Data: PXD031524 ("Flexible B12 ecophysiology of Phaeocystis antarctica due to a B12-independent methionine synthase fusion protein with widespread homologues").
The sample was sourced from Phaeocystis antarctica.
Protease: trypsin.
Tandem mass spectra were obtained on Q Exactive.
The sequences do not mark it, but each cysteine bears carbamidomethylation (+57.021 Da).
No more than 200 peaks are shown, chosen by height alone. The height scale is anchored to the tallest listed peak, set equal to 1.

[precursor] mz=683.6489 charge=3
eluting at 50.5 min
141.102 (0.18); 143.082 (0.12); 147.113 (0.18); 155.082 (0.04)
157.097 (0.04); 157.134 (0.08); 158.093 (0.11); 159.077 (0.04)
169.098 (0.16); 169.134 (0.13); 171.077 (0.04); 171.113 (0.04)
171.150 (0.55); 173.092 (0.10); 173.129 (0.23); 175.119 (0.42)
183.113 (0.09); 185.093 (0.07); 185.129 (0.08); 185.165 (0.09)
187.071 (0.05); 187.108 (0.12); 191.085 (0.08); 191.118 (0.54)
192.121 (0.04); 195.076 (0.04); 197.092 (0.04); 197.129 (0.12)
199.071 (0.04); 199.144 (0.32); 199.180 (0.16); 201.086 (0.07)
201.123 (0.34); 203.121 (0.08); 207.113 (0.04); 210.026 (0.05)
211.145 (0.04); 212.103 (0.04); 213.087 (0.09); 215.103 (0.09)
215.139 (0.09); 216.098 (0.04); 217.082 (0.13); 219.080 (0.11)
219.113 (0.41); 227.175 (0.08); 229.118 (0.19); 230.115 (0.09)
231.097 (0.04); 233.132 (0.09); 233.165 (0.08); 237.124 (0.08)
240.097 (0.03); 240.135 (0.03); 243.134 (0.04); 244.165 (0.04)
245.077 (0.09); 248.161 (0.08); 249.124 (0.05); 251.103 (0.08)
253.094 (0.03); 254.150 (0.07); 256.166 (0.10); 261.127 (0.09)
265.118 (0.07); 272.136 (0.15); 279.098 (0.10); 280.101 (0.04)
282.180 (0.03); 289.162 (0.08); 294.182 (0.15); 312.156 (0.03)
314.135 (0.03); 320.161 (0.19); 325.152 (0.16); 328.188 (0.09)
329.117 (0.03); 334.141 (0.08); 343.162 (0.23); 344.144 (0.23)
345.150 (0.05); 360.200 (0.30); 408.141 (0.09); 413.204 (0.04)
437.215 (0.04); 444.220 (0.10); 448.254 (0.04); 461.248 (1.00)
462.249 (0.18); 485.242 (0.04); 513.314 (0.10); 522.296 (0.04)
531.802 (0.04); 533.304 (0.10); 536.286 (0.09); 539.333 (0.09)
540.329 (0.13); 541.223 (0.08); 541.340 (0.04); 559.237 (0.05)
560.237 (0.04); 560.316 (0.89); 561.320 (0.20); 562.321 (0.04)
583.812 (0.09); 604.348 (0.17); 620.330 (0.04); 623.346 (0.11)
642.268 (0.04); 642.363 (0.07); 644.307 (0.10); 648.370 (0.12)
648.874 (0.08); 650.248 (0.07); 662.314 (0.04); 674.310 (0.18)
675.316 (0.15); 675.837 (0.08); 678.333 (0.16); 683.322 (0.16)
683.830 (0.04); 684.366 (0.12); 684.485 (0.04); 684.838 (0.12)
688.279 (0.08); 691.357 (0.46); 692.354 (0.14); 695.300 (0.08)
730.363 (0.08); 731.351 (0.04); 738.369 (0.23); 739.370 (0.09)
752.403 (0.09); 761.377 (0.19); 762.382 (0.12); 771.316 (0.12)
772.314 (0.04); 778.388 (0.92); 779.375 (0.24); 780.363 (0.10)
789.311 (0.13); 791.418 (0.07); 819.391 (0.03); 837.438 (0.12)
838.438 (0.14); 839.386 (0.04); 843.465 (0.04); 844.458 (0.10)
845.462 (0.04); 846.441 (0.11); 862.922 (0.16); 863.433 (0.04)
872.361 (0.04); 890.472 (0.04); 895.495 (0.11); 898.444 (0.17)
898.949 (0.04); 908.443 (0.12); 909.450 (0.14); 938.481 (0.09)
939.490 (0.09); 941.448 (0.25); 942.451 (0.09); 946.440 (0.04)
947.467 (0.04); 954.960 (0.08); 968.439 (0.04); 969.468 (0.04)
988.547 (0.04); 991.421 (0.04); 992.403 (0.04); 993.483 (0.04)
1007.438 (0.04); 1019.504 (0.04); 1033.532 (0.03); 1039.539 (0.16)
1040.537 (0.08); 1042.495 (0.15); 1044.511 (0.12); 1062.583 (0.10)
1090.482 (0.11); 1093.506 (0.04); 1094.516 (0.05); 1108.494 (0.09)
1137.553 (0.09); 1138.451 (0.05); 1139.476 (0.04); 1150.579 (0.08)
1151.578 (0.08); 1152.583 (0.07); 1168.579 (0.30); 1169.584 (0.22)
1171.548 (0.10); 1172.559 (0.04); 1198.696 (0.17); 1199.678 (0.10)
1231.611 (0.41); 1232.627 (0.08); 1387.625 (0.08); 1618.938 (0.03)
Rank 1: AFTP[Oxidation]TQSEETYSMVTANR
Confidence: 70%
Precursor neutral mass: 2047.925 Da
Identified fragments: 461.248: y4; 778.388: y7; 560.316: y5; 191.118: a2; 691.357: y6; 175.119: y1; 219.113: b2; 360.200: y3; 941.448: y8; 343.162: internal-P[Oxidation]TQ; 561.320: y5+i; 320.161: b3; 462.249: y4+i; 325.152: internal-P[Oxidation]TQ-18; 1042.495: y9; 272.136: y2-17; 692.354: y6+i; 158.093: y1-17; 444.220: y4-17; 1171.548: y10; 644.307: b6-18; 942.451: y8+i; 1387.625: y12; 289.162: y2; 688.279: internal-P[Oxidation]TQSEE; 559.237: internal-P[Oxidation]TQSE; 1172.559: y10+i; 562.321: y5+2i; 662.314: b6; 1007.438: b9; 192.121: a2+i